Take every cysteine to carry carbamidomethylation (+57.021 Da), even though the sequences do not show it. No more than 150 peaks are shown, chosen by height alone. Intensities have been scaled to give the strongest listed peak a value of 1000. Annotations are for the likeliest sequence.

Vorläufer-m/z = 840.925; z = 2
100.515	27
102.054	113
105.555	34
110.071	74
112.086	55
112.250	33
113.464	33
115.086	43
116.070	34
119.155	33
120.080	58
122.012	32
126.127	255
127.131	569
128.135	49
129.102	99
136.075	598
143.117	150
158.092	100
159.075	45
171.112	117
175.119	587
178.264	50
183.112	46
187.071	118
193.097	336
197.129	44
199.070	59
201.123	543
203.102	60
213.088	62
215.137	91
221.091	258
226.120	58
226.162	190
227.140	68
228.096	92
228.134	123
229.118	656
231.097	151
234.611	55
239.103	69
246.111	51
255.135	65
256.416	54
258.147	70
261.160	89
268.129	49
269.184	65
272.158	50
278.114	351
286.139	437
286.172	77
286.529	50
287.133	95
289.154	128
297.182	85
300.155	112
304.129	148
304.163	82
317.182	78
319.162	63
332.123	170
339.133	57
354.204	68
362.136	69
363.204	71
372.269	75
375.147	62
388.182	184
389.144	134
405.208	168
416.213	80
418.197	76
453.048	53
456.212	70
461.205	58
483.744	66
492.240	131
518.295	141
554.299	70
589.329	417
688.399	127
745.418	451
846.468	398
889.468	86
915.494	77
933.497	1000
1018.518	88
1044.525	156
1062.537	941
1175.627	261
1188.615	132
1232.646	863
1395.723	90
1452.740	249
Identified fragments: y1 175.119 | y2 304.163 | y3 405.208 | y4 518.295 | y5 589.329 | y6 688.399 | y7 745.418 | y8 846.468 | y9 933.497 | y10 1062.537 | y11 1175.627 | y12 1232.646 | y13 1395.723 | y14 1452.740 | b2 229.118 | b3 286.139 | y1-NH3 158.092 | y2-NH3 287.133 | y3-NH3 388.182 | y9-H2O 915.494 | y10-H2O 1044.525 | b3-H2O 268.129 | a2 201.123 | a3 258.147 | GL-CO internal 143.117 | TG internal 159.075 | GL internal 171.112 | EG internal 187.071 | GY-CO internal 193.097 | LT-H2O internal 197.129 | TE-CO internal 203.102 | TE-H2O internal 213.088 | LT internal 215.137 | GY internal 221.091 | GVA internal 228.134 | TE internal 231.097 | GYG internal 278.114 | GLE internal 300.155 | imm. E 102.054 | imm. R-NH3 112.086 | imm. Y 136.075
Candidates, best first: {"VEGYGLESTGVALTER": 0.99}
Modifications: none
Formula: C72H117N19O27
Explained intensity: 70%
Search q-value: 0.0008
Protein match: Dihydrolipoyl dehydrogenase (lpdA, A0AA45L3N3)
Location: 271-286
Precursor neutral mass: 1679.835 Da
Order taken from the database: V1-E2

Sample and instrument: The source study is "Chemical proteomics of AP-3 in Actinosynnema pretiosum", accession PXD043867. The sample is from Actinosynnema pretiosum. Sample details: strain: ATCC 31280; material: mycelium cell lysate; genotype: wild type; extract: photoaffinity probe pull-down, streptavidin enrichment; tmt mix: dead-YNE control probe (126) and QG-YNE AP-3 probe (127). The proteins underwent trypsin digestion. Precursors were fragmented using HCD; instrument: Orbitrap Fusion Lumos.